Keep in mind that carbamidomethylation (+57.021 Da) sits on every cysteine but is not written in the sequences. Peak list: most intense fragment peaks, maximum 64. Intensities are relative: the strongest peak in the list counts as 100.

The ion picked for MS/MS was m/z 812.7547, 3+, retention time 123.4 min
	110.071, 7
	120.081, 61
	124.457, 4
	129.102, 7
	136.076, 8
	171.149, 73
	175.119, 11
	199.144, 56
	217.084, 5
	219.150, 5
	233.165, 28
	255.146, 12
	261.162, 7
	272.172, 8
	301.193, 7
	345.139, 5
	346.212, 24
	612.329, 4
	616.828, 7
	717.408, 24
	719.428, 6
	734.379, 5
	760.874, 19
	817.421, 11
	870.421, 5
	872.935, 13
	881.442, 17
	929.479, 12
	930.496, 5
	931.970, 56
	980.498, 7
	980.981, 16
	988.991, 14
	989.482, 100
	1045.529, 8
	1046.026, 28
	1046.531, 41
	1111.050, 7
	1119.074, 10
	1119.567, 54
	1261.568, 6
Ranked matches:
  VVFLN(deam)TQLCQFRPDAFGGLPR | 98%
Elemental formula: C111H170N30O30S; Calculated mass: 2435.2420 Da; Intensity explained: 88%; Bonds covered: 12 of 20; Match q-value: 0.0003; Species: Homo sapiens; Observed mass: 2435.242 Da
Identified fragments: [(989.482, "y17++"), (171.149, "a2"), (120.081, "Imm-F"), (199.144, "b2"), (931.970, "y16++"), (1119.567, "y19++"), (1046.531, "y18++ M+1"), (1046.026, "y18++"), (233.165, "int FL-CO"), (717.408, "y7"), (346.212, "b3"), (760.874, "y13++"), (881.442, "y15++"), (980.981, "y17-NH3++"), (988.991, "b17-H2O++"), (872.935, "y15-NH3++"), (255.146, "y2-NH3"), (929.479, "y9"), (175.119, "y1"), (817.421, "y14++"), (272.172, "y2"), (616.828, "y11++"), (1111.050, "y19-NH3++"), (261.162, "int FL"), (345.139, "int N(deam)TQ"), (217.084, "int N(deam)T")]

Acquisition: The biological material was derived from Homo sapiens. Conditions of this sample: material: urine; method: Orbitrap Exploris 480, FAIMS 3 compensation voltages, 180 min gradient. Protease: trypsin. Note that fragmentation was by HCD.